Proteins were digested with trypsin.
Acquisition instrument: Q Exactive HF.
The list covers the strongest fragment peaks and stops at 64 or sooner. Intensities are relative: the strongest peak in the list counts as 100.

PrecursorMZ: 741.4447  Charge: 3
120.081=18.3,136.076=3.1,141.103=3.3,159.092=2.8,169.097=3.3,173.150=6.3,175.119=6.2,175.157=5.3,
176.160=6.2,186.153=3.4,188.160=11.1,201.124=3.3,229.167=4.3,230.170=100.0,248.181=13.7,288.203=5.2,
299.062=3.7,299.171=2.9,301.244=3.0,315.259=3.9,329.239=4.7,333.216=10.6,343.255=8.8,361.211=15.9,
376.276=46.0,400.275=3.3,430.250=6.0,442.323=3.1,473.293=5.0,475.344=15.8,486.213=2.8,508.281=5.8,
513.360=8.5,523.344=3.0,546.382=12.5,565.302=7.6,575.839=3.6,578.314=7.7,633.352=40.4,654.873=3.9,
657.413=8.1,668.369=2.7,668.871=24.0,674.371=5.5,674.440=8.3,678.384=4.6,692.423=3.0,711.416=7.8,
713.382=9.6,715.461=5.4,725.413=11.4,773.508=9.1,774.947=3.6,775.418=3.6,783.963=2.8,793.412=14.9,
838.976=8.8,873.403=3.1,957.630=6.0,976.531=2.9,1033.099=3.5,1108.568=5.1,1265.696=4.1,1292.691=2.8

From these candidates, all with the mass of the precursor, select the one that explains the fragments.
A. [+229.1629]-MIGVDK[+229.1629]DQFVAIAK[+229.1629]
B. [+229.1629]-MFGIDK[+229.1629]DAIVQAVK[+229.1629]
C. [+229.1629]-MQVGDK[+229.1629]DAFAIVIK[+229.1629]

B fits best.

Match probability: 0.99
Fragment ions: y1 376.276, y2 475.344, y3 546.382, y4 674.440, y5 773.508, y7 957.630, y9++ 715.461, b1 361.211, b2 508.281, b3 565.302, b4 678.384, b5 793.412, b6++ 575.839, b7 1265.696, b7++ 633.352, b8++ 668.871, b9++ 725.413, b10++ 774.947, b11++ 838.976, y4-NH3 657.413, a1 333.216, int(VQA) 299.171, int(DK[+229.1629]) 473.293, Imm-F 120.081, whole tag 230.170